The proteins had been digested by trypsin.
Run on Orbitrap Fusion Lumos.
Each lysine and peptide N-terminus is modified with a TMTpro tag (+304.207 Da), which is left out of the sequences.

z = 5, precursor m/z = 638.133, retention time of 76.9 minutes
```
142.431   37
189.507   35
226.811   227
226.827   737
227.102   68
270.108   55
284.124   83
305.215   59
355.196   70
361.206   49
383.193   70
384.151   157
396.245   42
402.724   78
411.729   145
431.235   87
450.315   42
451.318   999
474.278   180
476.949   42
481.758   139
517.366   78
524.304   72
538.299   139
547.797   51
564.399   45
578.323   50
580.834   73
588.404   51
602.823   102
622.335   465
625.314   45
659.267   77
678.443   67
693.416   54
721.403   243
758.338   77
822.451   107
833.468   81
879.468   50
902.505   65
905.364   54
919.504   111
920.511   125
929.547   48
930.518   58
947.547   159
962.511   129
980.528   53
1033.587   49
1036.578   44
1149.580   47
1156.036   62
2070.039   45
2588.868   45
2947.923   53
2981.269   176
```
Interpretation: TTDVTGTIELPEGVEM(+15.99)VM(+15.99)PGDNIK (prob. 90%)
Bond coverage: 10 of 23
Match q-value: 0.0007
Neutral mass: 3185.629 Da
Order taken from the database: T1-D3, I8-V17, P19-D21
Assigned peaks: 227.102 (PE internal), 270.108 (PGD internal), 284.124 (PEG internal), 305.215 (cleaved tag), 383.193 (PEGV internal), 384.151 (PGDN internal), 451.318 (y1), 474.278 (y6²⁺), 547.797 (y7²⁺), 564.399 (y2), 622.335 (b3), 659.267 (PEGVEM(+15.99) internal), 678.443 (y3), 721.403 (b4), 822.451 (b5), 833.468 (y5-NH3), 879.468 (b6), 929.547 (y6-H2O), 930.518 (y6-NH3), 947.547 (y6), 962.511 (b7-H2O), 980.528 (b7)